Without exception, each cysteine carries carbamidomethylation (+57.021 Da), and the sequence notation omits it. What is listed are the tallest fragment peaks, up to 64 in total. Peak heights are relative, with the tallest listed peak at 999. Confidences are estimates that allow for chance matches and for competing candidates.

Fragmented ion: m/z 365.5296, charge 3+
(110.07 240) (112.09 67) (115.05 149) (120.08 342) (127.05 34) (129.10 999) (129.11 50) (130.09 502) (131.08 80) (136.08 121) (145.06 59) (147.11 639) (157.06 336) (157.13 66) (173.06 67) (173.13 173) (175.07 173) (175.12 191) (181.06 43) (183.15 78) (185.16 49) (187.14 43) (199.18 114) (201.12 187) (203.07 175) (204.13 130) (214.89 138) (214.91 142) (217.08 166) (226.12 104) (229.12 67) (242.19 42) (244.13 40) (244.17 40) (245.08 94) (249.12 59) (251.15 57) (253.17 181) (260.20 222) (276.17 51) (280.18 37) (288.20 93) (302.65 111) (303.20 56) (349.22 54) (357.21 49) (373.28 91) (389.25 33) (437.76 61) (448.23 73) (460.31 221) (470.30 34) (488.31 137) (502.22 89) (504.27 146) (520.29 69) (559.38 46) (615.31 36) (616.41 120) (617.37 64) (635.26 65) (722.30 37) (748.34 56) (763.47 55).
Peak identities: 147.11 = y1, 260.20 = y2, 373.28 = y3, 187.14 = y3(2+), 488.31 = y4, 616.41 = y5, 763.47 = y6, 504.27 = y8(2+), 203.07 = b2, 722.30 = b6, 129.10 = y1-H2O, 130.09 = y1-NH3, 242.19 = y2-H2O, 470.30 = y4-H2O, 437.76 = y7-H2O(2+), 175.07 = a2, 357.21 = internal KDI, 120.08 = F immonium
Suggested sequence: SDEFKDIIK
ID confidence: near certain, 99%
Modifications: none
Chemical formula: C49H79N11O17
Calculated monoisotopic mass: 1093.5655 Da
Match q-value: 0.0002
Species: Brachypodium distachyon

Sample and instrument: Species of origin: Brachypodium distachyon. Experimental condition: material: leaf; health: healthy; extract: co-immunoprecipitation eluate, in-gel trypsin digest. Proteolysis was carried out with trypsin. Instrument: Q Exactive HF; fragmentation: HCD.